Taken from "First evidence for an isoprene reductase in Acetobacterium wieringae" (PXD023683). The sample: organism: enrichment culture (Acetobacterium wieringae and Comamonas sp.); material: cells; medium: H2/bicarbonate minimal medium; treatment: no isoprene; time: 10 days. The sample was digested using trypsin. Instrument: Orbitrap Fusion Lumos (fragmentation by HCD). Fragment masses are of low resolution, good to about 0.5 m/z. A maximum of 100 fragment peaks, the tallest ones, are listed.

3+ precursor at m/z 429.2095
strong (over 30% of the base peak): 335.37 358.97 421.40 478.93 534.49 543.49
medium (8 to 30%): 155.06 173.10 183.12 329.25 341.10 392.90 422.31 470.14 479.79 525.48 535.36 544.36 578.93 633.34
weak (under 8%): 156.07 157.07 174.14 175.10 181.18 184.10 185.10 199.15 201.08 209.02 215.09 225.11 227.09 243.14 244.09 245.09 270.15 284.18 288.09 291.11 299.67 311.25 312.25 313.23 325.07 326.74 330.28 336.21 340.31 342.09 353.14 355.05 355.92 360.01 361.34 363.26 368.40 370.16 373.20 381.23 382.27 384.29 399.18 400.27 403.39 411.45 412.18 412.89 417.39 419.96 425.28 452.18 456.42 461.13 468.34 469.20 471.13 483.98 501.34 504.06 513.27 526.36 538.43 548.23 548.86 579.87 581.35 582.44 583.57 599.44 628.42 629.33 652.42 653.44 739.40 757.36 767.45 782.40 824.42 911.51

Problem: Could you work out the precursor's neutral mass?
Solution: A neutral mass of 1284.607 Da follows from (m/z − 1.00728) × 3.

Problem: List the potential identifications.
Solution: EAEDGDALRPGR
Confidence in the match: 0.99

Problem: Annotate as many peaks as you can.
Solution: 175.10 -> y1+ +R; 329.25 -> y3+ +PG; 335.37 -> y6++ +ALR; 392.90 -> y7++ +D; 421.40 -> y8++ +G; 478.93 -> y9++ +D; 543.49 -> y10++ +E; 578.93 -> y11++ +A; 201.08 -> b2+ +EA; 581.35 -> y5-NH3+; 534.49 -> y10-H2O++; 183.12 -> b2-H2O+; 173.10 -> a2+; 582.44 -> y5-NH3+ isotope

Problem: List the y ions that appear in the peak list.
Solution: y1, y3, y6, y7, y8, y9, y10 and y11.

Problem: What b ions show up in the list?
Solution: b2.

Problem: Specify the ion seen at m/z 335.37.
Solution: The peak at m/z 335.37 belongs to y6++, i.e. the last 6 residues (ALRPGR), charge 2+.